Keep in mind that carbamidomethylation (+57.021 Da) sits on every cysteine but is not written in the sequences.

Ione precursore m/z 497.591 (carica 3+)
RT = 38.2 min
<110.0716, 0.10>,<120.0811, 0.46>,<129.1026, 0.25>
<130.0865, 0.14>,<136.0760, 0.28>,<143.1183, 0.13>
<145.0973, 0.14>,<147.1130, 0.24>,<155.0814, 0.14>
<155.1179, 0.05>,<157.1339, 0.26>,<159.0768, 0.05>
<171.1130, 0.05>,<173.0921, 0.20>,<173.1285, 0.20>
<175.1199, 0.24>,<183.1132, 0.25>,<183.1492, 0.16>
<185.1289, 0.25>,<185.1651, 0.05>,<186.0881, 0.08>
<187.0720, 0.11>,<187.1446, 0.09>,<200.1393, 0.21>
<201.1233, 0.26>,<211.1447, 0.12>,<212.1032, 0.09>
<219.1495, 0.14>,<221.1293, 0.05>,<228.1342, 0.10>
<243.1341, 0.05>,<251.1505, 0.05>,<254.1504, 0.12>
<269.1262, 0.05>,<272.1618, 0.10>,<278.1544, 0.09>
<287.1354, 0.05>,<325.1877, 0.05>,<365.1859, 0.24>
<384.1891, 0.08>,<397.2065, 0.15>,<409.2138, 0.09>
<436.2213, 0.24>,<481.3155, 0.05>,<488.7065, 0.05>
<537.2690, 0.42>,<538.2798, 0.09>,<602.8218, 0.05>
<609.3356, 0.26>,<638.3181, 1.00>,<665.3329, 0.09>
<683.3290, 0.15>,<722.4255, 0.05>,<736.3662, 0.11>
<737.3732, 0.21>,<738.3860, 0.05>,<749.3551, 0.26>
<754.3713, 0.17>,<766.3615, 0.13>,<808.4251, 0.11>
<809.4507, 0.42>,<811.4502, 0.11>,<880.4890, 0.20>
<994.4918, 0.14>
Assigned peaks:
147.1130	y1
278.1544	y2
365.1859	y3
436.2213	y4
537.2690	y5
638.3181	y6
737.3732	y7
808.4251	y8
994.4918	y10
602.8218	y12(2+)
173.0921	b2
287.1354	b3
384.1891	b4
683.3290	b7
754.3713	b8
129.1026	y1-H2O
130.0865	y1-NH3
155.0814	b2-H2O
269.1262	b3-H2O
665.3329	b7-H2O
736.3662	b8-H2O
145.0973	a2
325.1877	NPL internal
397.2065	PLGE internal
Assignment: ATNPLGEAVTTASMK
Estimated probability: 0.99
PTMs: none | Formula: C62H107N17O23S | Explained intensity: 44% | Bond coverage: 12 of 14 | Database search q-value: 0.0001 | Organism: Psylliodes chrysocephalus | Neutral mass: 1489.751 Da
Looks chimeric with: IASLLSAYR (2+), giving y1 175.1199, b2 185.1289, b3 272.1618, y5 609.3356, y6 722.4255, y7 809.4507, y8 880.4890

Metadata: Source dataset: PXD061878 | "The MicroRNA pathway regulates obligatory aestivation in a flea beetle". Species: Psylliodes chrysocephalus. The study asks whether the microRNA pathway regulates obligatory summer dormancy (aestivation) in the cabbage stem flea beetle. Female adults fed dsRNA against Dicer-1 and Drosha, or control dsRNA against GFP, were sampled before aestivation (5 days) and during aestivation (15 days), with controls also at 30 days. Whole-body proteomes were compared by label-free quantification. Peptides were produced with trypsin as the protease. Data were collected with HCD fragmentation on Q Exactive.